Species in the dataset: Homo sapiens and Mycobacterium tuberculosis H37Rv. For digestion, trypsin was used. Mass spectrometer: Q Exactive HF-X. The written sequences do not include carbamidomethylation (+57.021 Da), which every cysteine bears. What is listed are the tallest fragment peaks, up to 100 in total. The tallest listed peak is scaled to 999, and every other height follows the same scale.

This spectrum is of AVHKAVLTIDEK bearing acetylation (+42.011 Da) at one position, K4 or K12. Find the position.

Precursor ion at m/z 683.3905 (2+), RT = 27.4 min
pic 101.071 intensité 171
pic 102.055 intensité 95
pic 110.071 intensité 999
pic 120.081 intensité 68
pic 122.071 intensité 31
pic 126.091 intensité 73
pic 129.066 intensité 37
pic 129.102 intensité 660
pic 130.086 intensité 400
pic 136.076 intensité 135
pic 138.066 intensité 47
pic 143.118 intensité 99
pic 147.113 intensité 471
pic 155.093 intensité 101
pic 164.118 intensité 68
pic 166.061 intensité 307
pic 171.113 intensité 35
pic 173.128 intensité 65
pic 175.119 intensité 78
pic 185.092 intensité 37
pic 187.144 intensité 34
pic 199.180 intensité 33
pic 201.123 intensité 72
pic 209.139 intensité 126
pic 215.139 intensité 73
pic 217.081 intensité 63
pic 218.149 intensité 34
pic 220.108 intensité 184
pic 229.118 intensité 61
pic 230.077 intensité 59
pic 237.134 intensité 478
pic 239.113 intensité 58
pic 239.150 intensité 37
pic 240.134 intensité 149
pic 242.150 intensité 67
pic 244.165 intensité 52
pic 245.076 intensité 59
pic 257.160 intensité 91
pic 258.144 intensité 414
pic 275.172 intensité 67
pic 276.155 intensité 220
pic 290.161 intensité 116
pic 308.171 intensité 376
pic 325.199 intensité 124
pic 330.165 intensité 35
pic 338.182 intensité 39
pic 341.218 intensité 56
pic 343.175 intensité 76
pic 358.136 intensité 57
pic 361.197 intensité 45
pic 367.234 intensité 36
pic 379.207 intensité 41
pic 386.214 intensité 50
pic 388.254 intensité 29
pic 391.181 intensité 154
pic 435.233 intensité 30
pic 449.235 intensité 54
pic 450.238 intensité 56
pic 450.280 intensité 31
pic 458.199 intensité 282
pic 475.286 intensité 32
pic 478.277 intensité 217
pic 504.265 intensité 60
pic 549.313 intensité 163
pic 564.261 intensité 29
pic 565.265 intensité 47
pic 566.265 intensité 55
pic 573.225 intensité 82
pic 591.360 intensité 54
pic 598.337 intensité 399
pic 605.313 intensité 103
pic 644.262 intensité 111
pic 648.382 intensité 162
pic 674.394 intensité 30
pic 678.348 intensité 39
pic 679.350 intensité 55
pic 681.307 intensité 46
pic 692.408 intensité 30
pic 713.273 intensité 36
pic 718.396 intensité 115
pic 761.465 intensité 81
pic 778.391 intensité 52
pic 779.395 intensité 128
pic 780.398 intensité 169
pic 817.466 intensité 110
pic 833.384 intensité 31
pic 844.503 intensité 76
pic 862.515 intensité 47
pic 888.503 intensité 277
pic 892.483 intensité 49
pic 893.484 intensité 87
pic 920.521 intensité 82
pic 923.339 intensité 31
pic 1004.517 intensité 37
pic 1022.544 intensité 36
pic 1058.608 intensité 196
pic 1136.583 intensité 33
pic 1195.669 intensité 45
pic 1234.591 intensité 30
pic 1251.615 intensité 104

On the basis of y1 at 147.113, y2 at 276.155 and y8 at 888.503, the site that fits is K4, not K12. K4 carries the modification: AVHK[+42.0106]AVLTIDEK.

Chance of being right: 90%
Fragment annotation:
mz,ion
147.113,y1
276.155,y2
391.181,y3
504.265,y4
605.313,y5
718.396,y6
817.466,y7
888.503,y8
1058.608,y9
1195.669,y10
598.337,y10^2
171.113,b2
308.171,b3
478.277,b4
549.313,b5
648.382,b6
761.465,b7
862.515,b8
129.102,y1-H2O
130.086,y1-NH3
258.144,y2-H2O
290.161,b3-H2O
844.503,b8-H2O
143.118,a2
450.280,a4
187.144,int(LT-CO)
201.123,int(ID-CO)
209.139,int(VH-CO)
215.139,int(LT)
217.081,int(DE-CO)
229.118,int(ID)
237.134,int(VH)
242.150,int(K[+42.0106]A)
245.076,int(DE)
330.165,int(TID)
341.218,int(K[+42.0106]AV)
379.207,int(HK[+42.0106]A)
102.055,imm(E)
110.071,imm(H)
126.091,imm(K(ac)-NH3)